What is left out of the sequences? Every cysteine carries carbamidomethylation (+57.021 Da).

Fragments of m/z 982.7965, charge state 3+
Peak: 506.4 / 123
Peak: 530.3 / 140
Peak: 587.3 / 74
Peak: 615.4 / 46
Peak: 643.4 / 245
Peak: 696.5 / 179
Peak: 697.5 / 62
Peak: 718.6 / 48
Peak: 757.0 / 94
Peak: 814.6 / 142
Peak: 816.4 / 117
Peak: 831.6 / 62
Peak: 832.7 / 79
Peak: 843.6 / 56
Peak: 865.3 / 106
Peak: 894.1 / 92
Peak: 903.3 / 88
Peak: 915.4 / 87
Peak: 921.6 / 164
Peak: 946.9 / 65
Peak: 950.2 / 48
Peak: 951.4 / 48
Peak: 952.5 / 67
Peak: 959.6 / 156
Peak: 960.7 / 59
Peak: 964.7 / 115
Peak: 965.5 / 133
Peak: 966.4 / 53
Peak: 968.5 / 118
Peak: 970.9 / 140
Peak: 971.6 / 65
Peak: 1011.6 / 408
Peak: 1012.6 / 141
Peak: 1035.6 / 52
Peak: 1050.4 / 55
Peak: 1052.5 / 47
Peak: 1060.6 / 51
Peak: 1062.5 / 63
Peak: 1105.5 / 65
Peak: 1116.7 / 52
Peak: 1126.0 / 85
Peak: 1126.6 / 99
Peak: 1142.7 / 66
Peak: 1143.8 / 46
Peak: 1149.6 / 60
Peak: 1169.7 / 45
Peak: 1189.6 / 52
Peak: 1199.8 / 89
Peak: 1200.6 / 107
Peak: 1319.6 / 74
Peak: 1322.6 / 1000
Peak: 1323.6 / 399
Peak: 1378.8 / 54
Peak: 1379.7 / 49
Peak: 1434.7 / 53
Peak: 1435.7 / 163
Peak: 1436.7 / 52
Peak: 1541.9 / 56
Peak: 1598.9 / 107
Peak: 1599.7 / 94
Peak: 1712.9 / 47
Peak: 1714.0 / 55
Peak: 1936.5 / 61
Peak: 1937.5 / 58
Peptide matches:
  TTSEEPTMEVLTDPDTGMPAFPVDLPR (0.90)
Calculated mass: 2945.3674 Da; Precursor mass error: +0.1 ppm; Matched intensity: 40%; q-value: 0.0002; Residues whose order the peaks leave open: T1-M8, P14-T16, P19-A20, P22-R27
Labelled peaks: 506.4 is y9++; 530.3 is b5-H2O; 696.5 is y6; 697.5 is y6 isotope; 757.0 is y14++; 814.6 is y15++; 843.6 is y7; 865.3 is y16++; 894.1 is b17-H2O++; 903.3 is b17++; 921.6 is y17++; 959.6 is b18-H2O++; 968.5 is b18++; 970.9 is y18++; 1011.6 is y9; 1012.6 is y9 isotope; 1035.6 is y19++; 1052.5 is b20++; 1105.5 is b10; 1126.0 is b21++; 1142.7 is y10; 1143.8 is y10 isotope; 1199.8 is y11; 1319.6 is b12; 1434.7 is b13

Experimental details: The sample was prepared from Magallana gigas. Experimental condition: material: gill mitochondria; extract: phosphoprotein-enriched mitochondrial proteins. Digestion of the proteins employed trypsin. Low-resolution MS/MS; allow 0.5 m/z on fragment masses.